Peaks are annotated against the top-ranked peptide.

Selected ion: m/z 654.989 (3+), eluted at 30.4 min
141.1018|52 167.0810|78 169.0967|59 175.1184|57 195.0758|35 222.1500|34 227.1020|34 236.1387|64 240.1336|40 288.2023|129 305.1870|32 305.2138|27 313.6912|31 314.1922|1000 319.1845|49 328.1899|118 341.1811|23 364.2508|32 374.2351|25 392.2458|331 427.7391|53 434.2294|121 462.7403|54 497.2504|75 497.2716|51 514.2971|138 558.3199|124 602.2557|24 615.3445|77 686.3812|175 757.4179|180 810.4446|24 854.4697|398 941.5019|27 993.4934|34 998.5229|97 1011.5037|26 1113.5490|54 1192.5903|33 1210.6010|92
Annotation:
y1 +R	175.1184
y2 +I	288.2023
y4 +PE	514.2971
y5 +T	615.3445
y6 +A	686.3812
y7 +A	757.4179
y8 +P	854.4697
y8++	427.7391
y9 +S	941.5019
y10 +G	998.5229
y11 +D	1113.5490
y12 +P	1210.6010
b1 +[+304.2071]-S	392.2458
y4-NH3	497.2716
y9-NH3++	462.7403
y12-H2O	1192.5903
b3-H3PO4	558.3199
b8-H3PO4	1011.5037
a1	364.2508
internal PA-CO	141.1018
internal PA	169.0967
internal PE	227.1020
internal PAA	240.1336
internal PAAT	341.1811
cleaved tag	305.2138
Rank 1: [+304.2071]-SPS[+79.9663]PPDGSPAATPEIR (prob. 0.95)
Mods: a TMTpro tag on the N-terminus and phosphorylation on S3; Molecular formula: C75[13C]7H133N20[15N]2O31P; Calculated monoisotopic mass: 1961.9420 Da; Backbone bonds with an ion: 12 of 15; Measured neutral mass: 1961.945 Da

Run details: Sample source (organism): Homo sapiens. Protease used: trypsin. Instrument: Orbitrap Eclipse (fragmentation by HCD).